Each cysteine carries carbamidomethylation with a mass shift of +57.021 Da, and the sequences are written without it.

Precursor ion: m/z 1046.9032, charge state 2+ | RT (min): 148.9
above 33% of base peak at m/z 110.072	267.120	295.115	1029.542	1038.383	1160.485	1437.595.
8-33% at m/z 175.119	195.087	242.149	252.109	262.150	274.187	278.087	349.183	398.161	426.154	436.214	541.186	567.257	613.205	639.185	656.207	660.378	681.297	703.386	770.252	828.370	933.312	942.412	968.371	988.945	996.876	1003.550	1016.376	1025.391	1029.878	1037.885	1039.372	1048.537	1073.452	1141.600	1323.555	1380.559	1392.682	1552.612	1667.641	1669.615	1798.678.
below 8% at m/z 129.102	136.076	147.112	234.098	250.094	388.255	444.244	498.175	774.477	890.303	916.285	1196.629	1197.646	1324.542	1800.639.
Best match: [+43.0058]-GGHMDDGGYSMNFNMSSSR
Reliability: 0.99
Monoisotopic mass: 2091.7833 Da; Precursor error: +4.1 ppm; Explained intensity: 64%; Observed mass: 2091.792 Da; Order not shown by the fragments: none
Annotated peaks:
mz,ion
110.072,H immonium
136.076,Y immonium
175.119,y_1
195.087,internal GH
262.150,y_2
267.120,a_3
295.115,b_3
349.183,y_3
398.161,a_4
426.154,b_4
436.214,y_4
541.186,b_5
567.257,y_5
656.207,b_6
681.297,y_6
770.252,b_8
828.370,y_7
933.312,b_9
942.412,y_8
968.371,y_17++
996.876,y_18++
1037.885,p-H2O++
1038.383,p-NH3++
1073.452,y_9
1160.485,y_10
1323.555,y_11
1380.559,y_12
1437.595,y_13
1552.612,y_14
1667.641,y_15
1798.678,y_16

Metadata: The sample was prepared from Homo sapiens. Experimental condition: material: cell line; strain: SNU119. enzyme=trypsin. The fragmentation method was HCD.